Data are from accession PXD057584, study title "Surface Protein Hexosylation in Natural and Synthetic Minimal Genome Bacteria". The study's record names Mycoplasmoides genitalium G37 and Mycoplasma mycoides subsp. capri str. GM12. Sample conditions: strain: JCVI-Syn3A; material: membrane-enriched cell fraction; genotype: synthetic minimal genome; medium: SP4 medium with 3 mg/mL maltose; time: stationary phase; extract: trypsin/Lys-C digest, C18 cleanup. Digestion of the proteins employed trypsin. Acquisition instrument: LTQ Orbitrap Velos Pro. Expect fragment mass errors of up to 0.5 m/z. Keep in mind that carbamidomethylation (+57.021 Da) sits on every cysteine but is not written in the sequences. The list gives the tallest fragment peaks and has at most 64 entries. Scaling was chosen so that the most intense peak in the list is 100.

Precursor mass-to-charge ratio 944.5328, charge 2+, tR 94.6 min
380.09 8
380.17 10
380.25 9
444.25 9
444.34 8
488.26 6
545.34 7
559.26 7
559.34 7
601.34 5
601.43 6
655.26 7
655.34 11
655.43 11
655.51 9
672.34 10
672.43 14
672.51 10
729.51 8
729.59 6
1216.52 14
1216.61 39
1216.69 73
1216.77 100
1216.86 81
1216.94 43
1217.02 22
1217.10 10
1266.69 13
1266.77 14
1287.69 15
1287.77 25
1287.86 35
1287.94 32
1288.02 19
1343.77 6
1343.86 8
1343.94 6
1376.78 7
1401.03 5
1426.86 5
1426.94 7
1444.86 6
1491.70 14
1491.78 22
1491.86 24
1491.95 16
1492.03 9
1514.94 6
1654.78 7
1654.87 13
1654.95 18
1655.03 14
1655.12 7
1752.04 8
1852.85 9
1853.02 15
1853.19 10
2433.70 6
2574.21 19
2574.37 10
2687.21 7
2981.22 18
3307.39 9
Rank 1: LPYNLAPYQVAITPLSK 0.90
Modifications: none
Molecular formula: C90H142N20O24
Precursor mass error: +0.2 ppm
Intensity explained: 24%
Cleavages seen: 8 of 16
Source protein: Glycine--tRNA ligase (glyQS, Q6MTE4)
Residues: 358-374
Neutral mass: 1887.051 Da
Order not shown by the fragments: L1-Y3, P7-V10, A11-I12, P14-L15, S16-K17
Explained peaks:
380.09 8 (n/a)
380.17 10 (n/a)
380.25 9 (n/a)
444.25 9 (y4)
444.34 8 (n/a)
488.26 6 (b4)
545.34 7 (y5)
559.26 7 (n/a)
559.34 7 (n/a)
601.34 5 (n/a)
601.43 6 (b5)
655.26 7 (n/a)
655.34 11 (n/a)
655.43 11 (b6-17)
655.51 9 (n/a)
672.34 10 (n/a)
672.43 14 (b6)
672.51 10 (n/a)
729.51 8 (y7)
729.59 6 (n/a)
1216.52 14 (n/a)
1216.61 39 (n/a)
1216.69 73 (n/a)
1216.77 100 (y11)
1216.86 81 (n/a)
1216.94 43 (n/a)
1217.02 22 (n/a)
1217.10 10 (n/a)
1266.69 13 (n/a)
1266.77 14 (n/a)
1287.69 15 (n/a)
1287.77 25 (n/a)
1287.86 35 (y12)
1287.94 32 (n/a)
1288.02 19 (n/a)
1343.77 6 (n/a)
1343.86 8 (b12)
1343.94 6 (n/a)
1376.78 7 (n/a)
1401.03 5 (y13)
1426.86 5 (n/a)
1426.94 7 (b13-18)
1444.86 6 (b13)
1491.70 14 (n/a)
1491.78 22 (n/a)
1491.86 24 (n/a)
1491.95 16 (n/a)
1492.03 9 (n/a)
1514.94 6 (y14)
1654.78 7 (n/a)
1654.87 13 (n/a)
1654.95 18 (b15)
1655.03 14 (n/a)
1655.12 7 (n/a)
1752.04 8 (n/a)
1852.85 9 (n/a)
1853.02 15 (n/a)
1853.19 10 (n/a)
2433.70 6 (n/a)
2574.21 19 (n/a)
2574.37 10 (n/a)
2687.21 7 (n/a)
2981.22 18 (n/a)
3307.39 9 (n/a)